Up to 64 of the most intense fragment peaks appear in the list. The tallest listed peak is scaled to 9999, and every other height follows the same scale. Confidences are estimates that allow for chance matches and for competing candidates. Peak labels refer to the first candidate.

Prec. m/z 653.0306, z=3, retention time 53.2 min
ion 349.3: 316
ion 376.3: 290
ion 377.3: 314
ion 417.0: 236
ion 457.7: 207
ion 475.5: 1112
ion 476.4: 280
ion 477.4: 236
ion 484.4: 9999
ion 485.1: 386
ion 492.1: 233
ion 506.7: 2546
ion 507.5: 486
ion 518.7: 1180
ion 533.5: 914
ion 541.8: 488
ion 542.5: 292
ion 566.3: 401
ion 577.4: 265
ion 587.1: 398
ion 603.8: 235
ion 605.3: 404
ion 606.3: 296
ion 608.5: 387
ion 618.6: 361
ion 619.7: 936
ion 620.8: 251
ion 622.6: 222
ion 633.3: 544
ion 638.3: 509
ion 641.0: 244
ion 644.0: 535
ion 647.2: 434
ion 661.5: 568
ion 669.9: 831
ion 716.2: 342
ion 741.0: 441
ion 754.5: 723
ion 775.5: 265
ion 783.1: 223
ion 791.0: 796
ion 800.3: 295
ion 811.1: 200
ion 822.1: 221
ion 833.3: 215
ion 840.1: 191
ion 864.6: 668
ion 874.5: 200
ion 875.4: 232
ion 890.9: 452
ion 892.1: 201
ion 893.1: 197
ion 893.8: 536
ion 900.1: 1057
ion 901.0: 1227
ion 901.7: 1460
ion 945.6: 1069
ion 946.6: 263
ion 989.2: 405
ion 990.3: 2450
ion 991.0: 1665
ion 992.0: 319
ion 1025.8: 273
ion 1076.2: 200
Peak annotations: 349.3 (a1), 376.3 (y1), 377.3 (b1), 484.4 (y6++), 541.8 (y7++), 669.9 (y9++), 791.0 (y11++), 875.4 (b5)
Call: [+229.1629]-FLEQQNQVLETK[+229.1629] with a sodium ion in place of a proton (+21.982 Da) (unlocalised) (prob. 90%)

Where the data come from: The study covers Homo sapiens and Mus musculus. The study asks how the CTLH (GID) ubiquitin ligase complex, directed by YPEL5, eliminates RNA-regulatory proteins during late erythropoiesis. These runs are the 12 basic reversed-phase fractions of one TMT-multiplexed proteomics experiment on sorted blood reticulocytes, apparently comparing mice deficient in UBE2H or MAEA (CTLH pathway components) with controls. Experimental condition: material: sorted blood reticulocytes; method: TMT multiplexed, SPS-MS3 with FAIMS; fraction: BPRP fraction 07. The proteins had been digested by trypsin. The data were collected using CID fragmentation. Expect fragment mass errors of up to 0.5 m/z.